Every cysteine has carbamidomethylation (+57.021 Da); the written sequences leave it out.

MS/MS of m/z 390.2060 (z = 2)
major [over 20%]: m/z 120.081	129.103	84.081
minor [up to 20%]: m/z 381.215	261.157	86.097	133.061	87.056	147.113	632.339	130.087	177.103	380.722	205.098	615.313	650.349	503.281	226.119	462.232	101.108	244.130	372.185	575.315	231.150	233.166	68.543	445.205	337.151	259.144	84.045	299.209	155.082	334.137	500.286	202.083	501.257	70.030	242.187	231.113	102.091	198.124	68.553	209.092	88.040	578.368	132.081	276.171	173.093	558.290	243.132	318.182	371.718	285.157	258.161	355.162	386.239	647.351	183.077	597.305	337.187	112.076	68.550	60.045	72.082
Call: FGLKSNN
Certainty: 0.99
Modifications: none | Molecular formula: C34H54N10O11 | Calculated mass: 778.3974 Da | Cleavages seen: 5 of 6 | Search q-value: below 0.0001 | Protein: Large ribosomal subunit protein bL31B (rpmE2, P66195) | Protein's organism: Staphylococcus aureus | Neutral mass: 778.397 Da | Stretches of unproven order: S5-N6
Matched peaks: 133.06 y1 | 334.14 y3 | 462.23 y4 | 575.32 y5 | 632.34 y6 | 205.10 b2 | 318.18 b3 | 647.35 b6 | 445.21 y4-NH3 | 558.29 y5-NH3 | 615.31 y6-NH3 | 177.10 a2 | 299.21 int GLK | 386.24 int GLKS | 60.05 immonium S | 84.08 immonium K-NH3 | 86.10 immonium L/I | 87.06 immonium N | 101.11 immonium K | 120.08 immonium F

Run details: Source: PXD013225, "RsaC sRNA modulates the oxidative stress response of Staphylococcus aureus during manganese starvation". The sample was sourced from Staphylococcus aureus. The sample: material: cytoplasmic proteins; method: label-free nanoLC-MS/MS. Peptides were generated by digestion with trypsin.